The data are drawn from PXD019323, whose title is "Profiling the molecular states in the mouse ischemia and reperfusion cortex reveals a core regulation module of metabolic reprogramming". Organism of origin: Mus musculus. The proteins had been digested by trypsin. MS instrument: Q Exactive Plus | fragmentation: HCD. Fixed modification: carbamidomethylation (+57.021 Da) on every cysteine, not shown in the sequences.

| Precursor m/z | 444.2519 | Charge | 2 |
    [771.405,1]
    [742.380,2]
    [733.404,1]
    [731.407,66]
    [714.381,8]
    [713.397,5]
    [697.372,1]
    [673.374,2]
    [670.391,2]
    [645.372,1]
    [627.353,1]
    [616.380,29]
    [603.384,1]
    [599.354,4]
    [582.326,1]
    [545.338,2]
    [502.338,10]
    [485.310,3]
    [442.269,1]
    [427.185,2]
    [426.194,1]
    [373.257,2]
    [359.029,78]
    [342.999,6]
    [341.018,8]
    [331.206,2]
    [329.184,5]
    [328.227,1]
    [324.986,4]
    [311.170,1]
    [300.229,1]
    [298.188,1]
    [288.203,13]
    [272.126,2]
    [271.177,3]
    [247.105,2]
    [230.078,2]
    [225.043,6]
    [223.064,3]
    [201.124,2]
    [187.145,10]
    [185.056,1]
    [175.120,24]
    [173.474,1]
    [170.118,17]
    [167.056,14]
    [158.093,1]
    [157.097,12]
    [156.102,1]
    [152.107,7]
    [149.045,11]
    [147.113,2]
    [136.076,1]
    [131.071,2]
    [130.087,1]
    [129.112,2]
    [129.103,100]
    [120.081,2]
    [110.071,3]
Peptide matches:
1. GVDNK(hib)IR | fairly high
Modifications: hydroxyisobutyrylation on K5 | Elemental formula: C37H66N12O13 | Precursor error: +2.3 ppm | Cleavages seen: 5 of 6 | Neutral mass: 886.489 Da | Order not shown by the fragments: G1-V2
Peak annotations: 175.120 y1 | 288.203 y2 | 502.338 y3 | 616.380 y4 | 731.407 y5 | 157.097 b2 | 272.126 b3 | 158.093 y1-NH3 | 271.177 y2-NH3 | 485.310 y3-NH3 | 599.354 y4-NH3 | 714.381 y5-NH3 | 129.103 a2 | 230.078 DN internal | 300.229 K(hib)I-CO internal | 328.227 K(hib)I internal | 329.184 NK(hib) internal | 442.269 NK(hib)I internal